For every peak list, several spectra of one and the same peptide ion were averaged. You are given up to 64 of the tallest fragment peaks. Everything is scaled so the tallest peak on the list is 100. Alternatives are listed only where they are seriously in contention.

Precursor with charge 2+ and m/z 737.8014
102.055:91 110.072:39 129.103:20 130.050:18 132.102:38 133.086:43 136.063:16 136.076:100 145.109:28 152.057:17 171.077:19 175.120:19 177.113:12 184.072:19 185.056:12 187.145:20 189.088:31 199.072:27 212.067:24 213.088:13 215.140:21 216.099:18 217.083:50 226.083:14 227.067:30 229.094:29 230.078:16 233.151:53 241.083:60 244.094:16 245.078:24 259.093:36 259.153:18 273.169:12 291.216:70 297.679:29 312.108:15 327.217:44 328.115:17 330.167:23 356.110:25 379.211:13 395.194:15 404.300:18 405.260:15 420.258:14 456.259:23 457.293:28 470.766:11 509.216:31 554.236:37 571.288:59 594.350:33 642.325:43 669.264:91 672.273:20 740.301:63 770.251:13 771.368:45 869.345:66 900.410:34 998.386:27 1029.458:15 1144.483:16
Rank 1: [iTRAQ4plex]-S[Phospho]LEDAEEEDTI (secure)
Modified residues: an iTRAQ 4-plex tag on the N-terminus and phosphorylation on S1
Formula: C54[13C]3H92N12[15N]O30P
Bond coverage: 8 of 10
Order not shown by the fragments: L2-E3, E8-D9
Assigned peaks: [(132.102, "y(1)"), (233.151, "y(2)"), (312.108, "b(1)"), (554.236, "b(3)"), (669.264, "b(4)"), (740.301, "b(5)"), (869.345, "b(6)"), (998.386, "b(7)"), (215.140, "y(2)-18"), (330.167, "y(3)-18"), (327.217, "b(2)-98"), (456.259, "b(3)-98"), (571.288, "b(4)-98"), (642.325, "b(5)-98"), (771.368, "b(6)-98"), (900.410, "b(7)-98"), (1029.458, "b(8)-98"), (1144.483, "b(9)-98"), (102.055, "immonium E"), (145.109, "tag ion")]

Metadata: Species: Plasmodium falciparum. Fragment ions were generated by HCD.